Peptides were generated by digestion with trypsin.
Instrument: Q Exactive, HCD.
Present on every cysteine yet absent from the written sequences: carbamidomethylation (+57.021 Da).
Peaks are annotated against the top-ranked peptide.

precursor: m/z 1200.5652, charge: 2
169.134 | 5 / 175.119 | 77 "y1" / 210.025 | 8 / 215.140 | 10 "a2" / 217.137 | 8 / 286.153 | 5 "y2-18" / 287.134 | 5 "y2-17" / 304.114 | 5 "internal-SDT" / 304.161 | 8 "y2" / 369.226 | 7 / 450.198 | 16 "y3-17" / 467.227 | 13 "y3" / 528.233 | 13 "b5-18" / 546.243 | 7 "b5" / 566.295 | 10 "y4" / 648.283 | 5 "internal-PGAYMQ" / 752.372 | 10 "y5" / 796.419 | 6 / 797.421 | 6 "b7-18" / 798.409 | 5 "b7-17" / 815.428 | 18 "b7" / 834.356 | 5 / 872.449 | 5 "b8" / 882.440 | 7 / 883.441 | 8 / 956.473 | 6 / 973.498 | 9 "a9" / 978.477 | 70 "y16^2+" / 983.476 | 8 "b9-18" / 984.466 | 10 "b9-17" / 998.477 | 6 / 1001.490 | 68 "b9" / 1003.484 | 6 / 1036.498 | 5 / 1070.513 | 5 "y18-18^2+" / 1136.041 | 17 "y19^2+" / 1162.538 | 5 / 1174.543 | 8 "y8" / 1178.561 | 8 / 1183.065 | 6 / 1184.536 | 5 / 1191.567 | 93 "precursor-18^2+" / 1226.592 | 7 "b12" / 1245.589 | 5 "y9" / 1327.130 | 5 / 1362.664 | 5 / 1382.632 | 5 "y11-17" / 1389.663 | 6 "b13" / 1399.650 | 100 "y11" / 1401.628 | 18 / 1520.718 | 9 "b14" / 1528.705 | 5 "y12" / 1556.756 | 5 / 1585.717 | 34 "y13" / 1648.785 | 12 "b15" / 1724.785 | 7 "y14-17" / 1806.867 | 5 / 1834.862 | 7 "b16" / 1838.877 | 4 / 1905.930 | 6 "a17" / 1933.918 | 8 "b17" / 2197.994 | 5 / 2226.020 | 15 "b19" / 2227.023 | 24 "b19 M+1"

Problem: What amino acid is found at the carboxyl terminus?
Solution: Residue: arginine (R).

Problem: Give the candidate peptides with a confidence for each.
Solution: EISDTLRGEPGAYMQWVYER
Confidence: firm, 99%
Alternatives: none in contention

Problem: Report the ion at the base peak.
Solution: Ion y11 is the peak at m/z 1399.650: the last 11 residues (PGAYMQWVYER), charge 1+.

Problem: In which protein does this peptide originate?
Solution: Trichohyalin (LtaPh_2210000, A0A640KG94, Leishmania tarentolae), residues 135 to 154.

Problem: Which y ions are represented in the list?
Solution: y1, y2, y3, y4, y5, y8, y9, y11, y12, y13, y16 and y19.

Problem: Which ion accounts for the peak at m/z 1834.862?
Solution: The ion at m/z 1834.862 is b16, corresponding to the first 16 residues (EISDTLRGEPGAYMQW), charge 1+.